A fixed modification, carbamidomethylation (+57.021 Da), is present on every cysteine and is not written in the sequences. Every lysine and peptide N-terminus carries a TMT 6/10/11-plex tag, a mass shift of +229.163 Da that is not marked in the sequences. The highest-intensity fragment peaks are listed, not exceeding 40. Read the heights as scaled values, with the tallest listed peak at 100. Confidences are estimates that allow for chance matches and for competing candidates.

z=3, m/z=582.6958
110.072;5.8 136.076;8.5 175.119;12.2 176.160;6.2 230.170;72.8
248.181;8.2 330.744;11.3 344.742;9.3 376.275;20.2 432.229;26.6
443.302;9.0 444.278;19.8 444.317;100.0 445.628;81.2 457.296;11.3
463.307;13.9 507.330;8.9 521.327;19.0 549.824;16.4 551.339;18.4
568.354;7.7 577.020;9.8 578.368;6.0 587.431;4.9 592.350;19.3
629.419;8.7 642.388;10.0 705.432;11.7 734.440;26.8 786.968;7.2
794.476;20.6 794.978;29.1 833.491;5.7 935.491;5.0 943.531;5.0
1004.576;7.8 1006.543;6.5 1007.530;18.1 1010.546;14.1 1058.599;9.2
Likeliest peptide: KTPQQLESK (firm)
Mods: only the fixed ones; Calculated monoisotopic mass: 1745.0656 Da; Bond coverage: 7 of 8; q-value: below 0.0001
Fragment ions: 230.170 = cleaved tag | 376.275 = y1 | 592.350 = y3 | 521.327 = b5^2 | 463.307 = y2 | 705.432 = y4 | 457.296 = b4^2 | 642.388 = b7^2 | 577.020 = p-NH3^3 | 344.742 = b2^2 | 1058.599 = y7 | 833.491 = y5 | 943.531 = y6-H2O | 587.431 = b1

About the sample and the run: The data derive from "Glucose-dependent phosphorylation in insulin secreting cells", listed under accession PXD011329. organism=Rattus norvegicus. Conditions of this sample: strain: INS-1E; material: cell lysate; medium: Krebs-Ringer bicarbonate HEPES buffer; multiplexed conditions: high glucose 16.7 mM and low glucose 2.5 mM at 5, 30 and 60 min. Digestion was done with trypsin. Mass spectrometer used: LTQ Orbitrap Elite.